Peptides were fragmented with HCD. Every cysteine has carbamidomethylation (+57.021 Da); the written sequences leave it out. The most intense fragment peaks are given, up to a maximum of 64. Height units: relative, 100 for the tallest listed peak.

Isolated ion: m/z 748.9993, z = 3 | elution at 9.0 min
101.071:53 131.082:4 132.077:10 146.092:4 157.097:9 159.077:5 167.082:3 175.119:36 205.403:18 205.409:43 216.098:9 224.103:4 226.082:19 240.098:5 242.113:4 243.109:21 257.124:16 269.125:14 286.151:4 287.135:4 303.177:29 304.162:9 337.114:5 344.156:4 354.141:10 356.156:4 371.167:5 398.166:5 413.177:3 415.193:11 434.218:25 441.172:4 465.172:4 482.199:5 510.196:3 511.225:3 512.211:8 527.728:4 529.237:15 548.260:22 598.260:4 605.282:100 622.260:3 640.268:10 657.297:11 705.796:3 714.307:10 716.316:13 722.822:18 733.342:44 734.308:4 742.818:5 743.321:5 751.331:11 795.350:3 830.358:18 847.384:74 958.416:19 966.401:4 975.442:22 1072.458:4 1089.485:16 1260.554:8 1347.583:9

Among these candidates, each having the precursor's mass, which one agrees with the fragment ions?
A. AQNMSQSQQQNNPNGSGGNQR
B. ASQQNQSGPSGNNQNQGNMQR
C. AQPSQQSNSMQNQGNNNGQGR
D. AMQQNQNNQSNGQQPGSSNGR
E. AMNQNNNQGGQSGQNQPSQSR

B - ASQQNQSGPSGNNQNQGNMQR. Ion matches (b and y): 2 for A, 18 for B, 1 for C, 1 for D and 1 for E.

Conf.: almost certain, 99%
Peak annotations: 175.119: y1 +R | 303.177: y2 +Q | 434.218: y3 +M | 548.260: y4 +N | 605.282: y5 +G | 733.342: y6 +Q | 847.384: y7 +N | 975.442: y8 +Q | 1089.485: y9 +N | 1260.554: y11 +GN | 1347.583: y12 +S | 722.822: y13++ +P | 751.331: y14++ +G | 159.077: b2 +AS | 287.135: b3 +Q | 415.193: b4 +Q | 529.237: b5 +N | 657.297: b6 +Q | 286.151: y2-NH3 | 716.316: y6-NH3 | 830.358: y7-NH3 | 958.416: y8-NH3 | 1072.458: y9-NH3 | 622.260: y11-NH3++ | 714.307: y13-NH3++ | 742.818: y14-NH3++ | 269.125: b3-H2O | 398.166: b4-NH3 | 511.225: b5-H2O | 512.211: b5-NH3 | 640.268: b6-NH3 | 131.082: a2 | 743.321: parent-NH3+++ | 216.098: SQ internal | 224.103: SGP-H2O internal | 242.113: SGP internal | 243.109: QN internal | 257.124: QQ internal | 344.156: SQQ internal | 356.156: PSGN internal | 371.167: QQN internal | 598.260: PSGNNQ internal | 101.071: Imm-Q